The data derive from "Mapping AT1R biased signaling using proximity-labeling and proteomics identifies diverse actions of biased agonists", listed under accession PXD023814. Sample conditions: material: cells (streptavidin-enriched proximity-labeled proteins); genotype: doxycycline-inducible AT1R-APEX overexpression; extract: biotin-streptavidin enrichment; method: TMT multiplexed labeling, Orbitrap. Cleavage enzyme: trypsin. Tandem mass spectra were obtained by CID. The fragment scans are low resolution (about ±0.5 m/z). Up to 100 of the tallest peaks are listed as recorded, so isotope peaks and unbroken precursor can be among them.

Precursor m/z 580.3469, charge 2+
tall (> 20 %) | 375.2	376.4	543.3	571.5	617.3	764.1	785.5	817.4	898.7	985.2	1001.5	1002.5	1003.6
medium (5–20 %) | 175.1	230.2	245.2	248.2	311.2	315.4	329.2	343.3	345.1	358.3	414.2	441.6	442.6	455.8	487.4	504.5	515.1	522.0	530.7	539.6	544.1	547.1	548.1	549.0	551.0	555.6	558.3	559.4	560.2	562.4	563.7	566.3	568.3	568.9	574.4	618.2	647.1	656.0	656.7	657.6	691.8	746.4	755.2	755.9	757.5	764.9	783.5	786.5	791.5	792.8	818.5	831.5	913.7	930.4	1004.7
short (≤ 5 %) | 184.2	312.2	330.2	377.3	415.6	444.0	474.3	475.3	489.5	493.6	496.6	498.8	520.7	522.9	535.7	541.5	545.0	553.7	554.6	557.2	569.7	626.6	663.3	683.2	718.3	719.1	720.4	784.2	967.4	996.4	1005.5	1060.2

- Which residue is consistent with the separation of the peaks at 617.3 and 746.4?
  The spacing comes out at 129.1. That corresponds to glutamate (E), residue mass 129.0.

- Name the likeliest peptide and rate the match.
  (tmt)-LAELELSR (prob. 0.99)

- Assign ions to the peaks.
  - 175.1: y1+
- 245.2: y2-NH3+
- 315.4: a1+
- 343.3: b1+
- 375.2: y3+
- 414.2: b2+
- 504.5: y4+
- 543.3: b3+
- 544.1: b3+ 13C
- 571.5: precursor-H2O++
- 617.3: y5+
- 618.2: y5+ 13C
- 746.4: y6+
- 785.5: b5+
- 786.5: b5+ 13C
- 817.4: y7+
- 818.5: y7+ 13C
- 898.7: b6+

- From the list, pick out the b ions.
  b1, b2, b3, b5 and b6.

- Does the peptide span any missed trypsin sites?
  None.

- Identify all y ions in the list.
  y1, y3, y4, y5, y6 and y7.